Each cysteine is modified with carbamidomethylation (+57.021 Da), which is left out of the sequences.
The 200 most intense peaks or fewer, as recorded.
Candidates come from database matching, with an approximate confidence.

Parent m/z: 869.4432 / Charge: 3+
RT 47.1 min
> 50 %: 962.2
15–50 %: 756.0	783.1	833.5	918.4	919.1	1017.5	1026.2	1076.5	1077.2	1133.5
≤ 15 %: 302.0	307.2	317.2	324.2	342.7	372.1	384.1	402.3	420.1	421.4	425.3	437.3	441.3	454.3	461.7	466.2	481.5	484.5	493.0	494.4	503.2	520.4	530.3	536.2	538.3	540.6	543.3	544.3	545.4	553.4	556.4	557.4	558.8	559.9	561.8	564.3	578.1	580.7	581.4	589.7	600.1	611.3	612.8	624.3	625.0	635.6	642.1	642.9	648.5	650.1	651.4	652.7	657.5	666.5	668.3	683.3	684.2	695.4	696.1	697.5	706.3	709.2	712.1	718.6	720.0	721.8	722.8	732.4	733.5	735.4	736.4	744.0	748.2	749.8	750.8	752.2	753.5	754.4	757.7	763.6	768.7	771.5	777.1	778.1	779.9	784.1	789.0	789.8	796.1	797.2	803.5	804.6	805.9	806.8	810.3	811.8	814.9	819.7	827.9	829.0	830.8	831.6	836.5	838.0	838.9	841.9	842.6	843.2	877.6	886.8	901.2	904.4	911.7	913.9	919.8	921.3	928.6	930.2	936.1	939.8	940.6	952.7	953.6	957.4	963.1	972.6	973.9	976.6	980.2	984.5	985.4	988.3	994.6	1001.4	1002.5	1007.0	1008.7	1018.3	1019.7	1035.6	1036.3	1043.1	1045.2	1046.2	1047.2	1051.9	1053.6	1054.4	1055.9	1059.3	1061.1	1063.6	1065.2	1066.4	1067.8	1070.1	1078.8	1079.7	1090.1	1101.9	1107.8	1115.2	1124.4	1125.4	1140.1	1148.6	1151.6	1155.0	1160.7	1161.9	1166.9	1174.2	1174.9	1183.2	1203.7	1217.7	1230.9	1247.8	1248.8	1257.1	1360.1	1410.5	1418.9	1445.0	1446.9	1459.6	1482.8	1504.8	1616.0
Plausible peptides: {"EIVLTQSPTTM[Oxidation]AASPGEKVTITCR": "65%", "EIVLTQSPTTM[Oxidation]AASPGEKVTLTCR": "25%"}
Mass alone cannot separate the I and L versions.
Interpreted peaks, assuming the first: y18++ = 962.2, y17++ = 918.4, y19++ = 1026.2, y21++ = 1133.5, y22-H2O+++ or y22-NH3+++ = 783.1, y20++ = 1076.5, y21+++ = 756.0, b3-H2O = 324.2, b5-H2O = 538.3, b7 = 771.5, b10-NH3 = 1053.6, y10 = 1160.7, b11 = 1217.7, y13++ = 695.4, y10 M+1 = 1161.9, b10-NH3 M+1 = 1054.4

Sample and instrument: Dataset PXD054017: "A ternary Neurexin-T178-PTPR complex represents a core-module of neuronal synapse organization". The study covers Mus musculus and Rattus norvegicus. Proteins were cut into peptides with trypsin. Fragmentation was done with CID. Fragment m/z values are accurate only to about 0.5.